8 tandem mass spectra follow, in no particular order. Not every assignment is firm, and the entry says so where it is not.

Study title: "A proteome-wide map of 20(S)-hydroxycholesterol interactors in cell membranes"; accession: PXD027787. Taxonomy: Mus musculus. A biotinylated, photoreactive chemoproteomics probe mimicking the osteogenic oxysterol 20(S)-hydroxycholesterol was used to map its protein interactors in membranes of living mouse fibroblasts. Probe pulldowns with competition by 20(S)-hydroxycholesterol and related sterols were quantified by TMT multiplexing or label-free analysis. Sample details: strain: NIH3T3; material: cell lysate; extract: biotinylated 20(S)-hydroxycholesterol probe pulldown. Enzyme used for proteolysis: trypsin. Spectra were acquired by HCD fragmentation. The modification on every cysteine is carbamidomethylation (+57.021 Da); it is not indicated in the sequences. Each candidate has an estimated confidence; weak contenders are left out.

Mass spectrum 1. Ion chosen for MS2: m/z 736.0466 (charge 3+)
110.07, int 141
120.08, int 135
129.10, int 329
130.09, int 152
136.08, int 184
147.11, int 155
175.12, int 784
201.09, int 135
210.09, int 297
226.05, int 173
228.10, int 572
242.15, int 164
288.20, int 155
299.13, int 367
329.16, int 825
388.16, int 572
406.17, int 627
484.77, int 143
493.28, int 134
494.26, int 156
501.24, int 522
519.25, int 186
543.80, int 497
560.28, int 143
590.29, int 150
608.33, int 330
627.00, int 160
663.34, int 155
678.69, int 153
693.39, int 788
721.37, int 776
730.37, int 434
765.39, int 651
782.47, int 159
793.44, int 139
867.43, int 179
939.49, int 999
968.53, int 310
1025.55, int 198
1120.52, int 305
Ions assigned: {"y1": 175.12, "y8^2+": 493.28, "y9^2+": 543.80, "y10^2+": 608.33, "y12^2+": 721.37, "y16^2+": 939.49, "y17^3+": 678.69, "b2": 329.16, "b6": 765.39, "b9": 1120.52, "y8-17": 968.53, "y8-17^2+": 484.77, "precursor-17^3+": 730.37, "immonium Y": 136.08}
Sequences that fit:
#1 [Carbamyl]-ERPPIEPEETPPRPSLYR - 30%

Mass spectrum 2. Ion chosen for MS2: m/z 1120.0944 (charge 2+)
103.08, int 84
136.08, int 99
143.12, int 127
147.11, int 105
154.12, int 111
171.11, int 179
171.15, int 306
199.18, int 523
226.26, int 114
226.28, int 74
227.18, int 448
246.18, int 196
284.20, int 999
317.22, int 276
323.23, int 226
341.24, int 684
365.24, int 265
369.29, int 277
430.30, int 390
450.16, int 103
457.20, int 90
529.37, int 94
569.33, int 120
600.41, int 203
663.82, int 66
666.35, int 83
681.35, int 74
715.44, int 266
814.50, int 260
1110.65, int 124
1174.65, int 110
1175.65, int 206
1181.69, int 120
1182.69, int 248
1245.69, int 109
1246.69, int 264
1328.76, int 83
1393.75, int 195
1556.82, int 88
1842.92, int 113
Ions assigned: {"y1": 147.11, "y2": 246.18, "y3": 317.22, "y4": 430.30, "y5": 529.37, "y6": 600.41, "y7": 715.44, "y8": 814.50, "y11": 1174.65, "y12": 1245.69, "b2": 227.18, "b3": 284.20, "b6": 569.33, "y11-64": 1110.65, "y12-64": 1181.69, "y13-64": 1328.76, "b7-18": 666.35, "a2": 199.18, "IG-28 internal": 143.12, "IG internal": 171.11, "immonium Y": 136.08}
Sequences that fit:
#1 IIGIN[Deamidated]GDYFANM[Oxidation]VVDAVLAVK - 55%
#2 IIGINGDYFAN[Deamidated]M[Oxidation]VVDAVLAVK - 25%
Positional isomers that this scan does not fully resolve.

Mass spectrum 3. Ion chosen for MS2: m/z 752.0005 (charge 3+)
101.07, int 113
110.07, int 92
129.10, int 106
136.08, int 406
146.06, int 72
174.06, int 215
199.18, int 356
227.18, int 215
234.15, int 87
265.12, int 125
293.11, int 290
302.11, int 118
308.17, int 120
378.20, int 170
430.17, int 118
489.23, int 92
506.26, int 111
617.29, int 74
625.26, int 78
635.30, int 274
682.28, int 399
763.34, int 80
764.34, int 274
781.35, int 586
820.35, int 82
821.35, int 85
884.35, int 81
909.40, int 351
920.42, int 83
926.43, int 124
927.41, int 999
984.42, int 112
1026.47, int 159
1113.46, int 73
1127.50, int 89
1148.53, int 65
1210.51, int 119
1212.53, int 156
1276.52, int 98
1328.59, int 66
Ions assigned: {"y2": 234.15, "y4": 378.20, "y5": 506.26, "y6": 635.30, "y7": 764.34, "y8": 927.41, "y9": 1026.47, "b3": 308.17, "b6": 625.26, "b7": 682.28, "b8": 781.35, "b9": 909.40, "y1-18": 129.10, "y5-17": 489.23, "y6-18": 617.29, "b8-18": 763.34, "b11-18": 1210.51, "precursor^2+": 1127.50, "YE-28 internal": 265.12, "YE internal": 293.11, "immonium Q": 101.07, "immonium H": 110.07, "immonium Y": 136.08}
Sequences that fit:
#1 VAHSDDGVQW[Dioxidation]TVYEEQGSSK - 90%
Bonds covered: 12 of 19
Protein's organism: Mus musculus

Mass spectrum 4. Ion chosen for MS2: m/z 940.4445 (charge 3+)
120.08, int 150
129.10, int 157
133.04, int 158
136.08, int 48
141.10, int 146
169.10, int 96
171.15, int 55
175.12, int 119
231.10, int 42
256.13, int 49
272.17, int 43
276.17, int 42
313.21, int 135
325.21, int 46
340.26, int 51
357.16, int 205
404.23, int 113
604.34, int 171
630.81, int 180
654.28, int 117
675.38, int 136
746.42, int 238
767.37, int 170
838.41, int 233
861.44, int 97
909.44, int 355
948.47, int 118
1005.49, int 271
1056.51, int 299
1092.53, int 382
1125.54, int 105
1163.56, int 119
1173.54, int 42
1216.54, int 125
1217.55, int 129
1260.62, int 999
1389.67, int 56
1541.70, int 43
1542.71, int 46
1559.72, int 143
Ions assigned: {"y1": 175.12, "y2": 276.17, "y3": 404.23, "y5": 604.34, "y6": 675.38, "y7": 746.42, "y8": 861.44, "y9": 948.47, "y10": 1005.49, "y11": 1092.53, "y12": 1163.56, "y13": 1260.62, "y13^2+": 630.81, "y14": 1389.67, "b6": 654.28, "b7": 767.37, "b8": 838.41, "b9": 909.44, "b10": 1056.51, "b11": 1216.54, "b14": 1559.72, "b14-18": 1541.70, "a1": 129.10, "PA-28 internal": 141.10, "PA internal": 169.10, "TE internal": 231.10, "PAS internal": 256.13, "immonium F": 120.08, "immonium C(cam)": 133.04, "b11 M+1": 1217.55, "b14-18 M+1": 1542.71}
Sequences that fit:
#1 [Carbamyl]-LSSGEHIAAFCLTEPASGSDAASIQTR - 80%

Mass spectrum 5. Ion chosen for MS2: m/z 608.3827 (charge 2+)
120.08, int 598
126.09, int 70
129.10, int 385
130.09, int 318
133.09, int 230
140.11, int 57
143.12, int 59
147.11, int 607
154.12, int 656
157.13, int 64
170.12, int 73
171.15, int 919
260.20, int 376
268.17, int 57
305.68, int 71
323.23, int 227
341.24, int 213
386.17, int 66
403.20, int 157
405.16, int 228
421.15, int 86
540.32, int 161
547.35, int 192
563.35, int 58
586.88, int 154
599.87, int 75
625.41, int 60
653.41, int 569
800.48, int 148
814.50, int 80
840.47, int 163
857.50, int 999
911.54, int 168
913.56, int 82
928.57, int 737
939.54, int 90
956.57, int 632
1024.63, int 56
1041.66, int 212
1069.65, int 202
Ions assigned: {"y1": 147.11, "y2": 260.20, "y5": 563.35, "b4": 540.32, "b5": 653.41, "b6": 800.48, "b7": 857.50, "b8": 956.57, "b9": 1069.65, "y1-18": 129.10, "y1-17": 130.09, "b7-17": 840.47, "b8-17": 939.54, "a5": 625.41, "a8": 928.57, "a9": 1041.66, "precursor-17^2+": 599.87, "immonium F": 120.08}
Sequences that fit:
#1 [Carbamyl]-RILNIFGVIK - 60%

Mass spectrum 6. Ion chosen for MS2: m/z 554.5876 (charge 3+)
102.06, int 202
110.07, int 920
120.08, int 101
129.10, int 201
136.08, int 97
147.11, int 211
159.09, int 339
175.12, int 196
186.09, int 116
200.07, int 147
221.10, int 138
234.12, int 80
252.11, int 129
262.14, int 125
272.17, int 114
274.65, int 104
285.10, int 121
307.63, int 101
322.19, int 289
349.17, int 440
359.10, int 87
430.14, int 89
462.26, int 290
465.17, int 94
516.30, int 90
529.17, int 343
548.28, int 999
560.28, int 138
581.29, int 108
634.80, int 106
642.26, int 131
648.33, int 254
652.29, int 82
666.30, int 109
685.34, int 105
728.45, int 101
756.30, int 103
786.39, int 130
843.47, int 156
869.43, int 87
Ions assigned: {"y1": 175.12, "y2": 322.19, "y4": 548.28, "y4^2+": 274.65, "y5": 685.34, "y6": 786.39, "y10^2+": 666.30, "y7-64": 869.43, "b2-18": 200.07, "immonium E": 102.06, "immonium H": 110.07, "immonium F": 120.08}
Sequences that fit:
#1 [Carbamyl]-SSIHNFM[Oxidation]THPEFR - 85%
Bonds covered: 6 of 12
Protein's organism: Mus musculus

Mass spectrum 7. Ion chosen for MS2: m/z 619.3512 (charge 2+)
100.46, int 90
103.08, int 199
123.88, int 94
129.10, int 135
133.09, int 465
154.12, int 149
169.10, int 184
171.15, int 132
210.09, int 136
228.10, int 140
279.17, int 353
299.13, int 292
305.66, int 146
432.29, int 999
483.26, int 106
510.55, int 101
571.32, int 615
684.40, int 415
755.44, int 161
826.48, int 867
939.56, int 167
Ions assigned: {"y5": 571.32, "y6": 684.40, "y7": 755.44, "y8": 826.48, "y9": 939.56, "b2": 228.10, "b3": 299.13, "b5": 483.26, "b2-18": 210.09, "PA internal": 169.10}
Sequences that fit:
#1 [Carbamyl]-SPAIAALGPIER - 85%
Bonds covered: 6 of 11
Protein's organism: Mus musculus

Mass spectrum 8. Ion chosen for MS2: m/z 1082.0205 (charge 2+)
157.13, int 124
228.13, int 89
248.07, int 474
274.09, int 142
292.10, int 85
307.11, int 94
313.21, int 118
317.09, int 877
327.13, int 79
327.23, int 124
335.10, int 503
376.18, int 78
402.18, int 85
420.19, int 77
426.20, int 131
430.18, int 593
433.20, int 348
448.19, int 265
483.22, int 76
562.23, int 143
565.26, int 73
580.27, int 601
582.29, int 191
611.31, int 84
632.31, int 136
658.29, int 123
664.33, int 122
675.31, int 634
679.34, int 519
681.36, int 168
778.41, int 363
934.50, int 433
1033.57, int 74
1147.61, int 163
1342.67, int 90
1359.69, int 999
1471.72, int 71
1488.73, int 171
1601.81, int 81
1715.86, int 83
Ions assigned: {"y3": 376.18, "y4": 433.20, "y5": 580.27, "y6": 679.34, "y7": 778.41, "y9": 934.50, "y10": 1033.57, "y11": 1147.61, "y13": 1359.69, "y14": 1488.73, "y15": 1601.81, "y16": 1715.86, "b2": 248.07, "b3": 335.10, "b4": 448.19, "b5": 562.23, "b6": 675.31, "y13-17": 1342.67, "b3-18": 317.09, "b4-18": 430.18, "b6-64": 611.31, "b6-17": 658.29, "a3": 307.11, "a4": 420.19, "LN internal": 228.13, "PDN internal": 327.13, "PDNV internal": 426.20, "PDNVG internal": 483.22, "PDNVGV internal": 582.29}
Sequences that fit:
#1 [Carbamyl]-GM[Oxidation]SLNLEPDNVGVVVFGNDK - 90%
Bonds covered: 14 of 19
Protein's organism: Mus musculus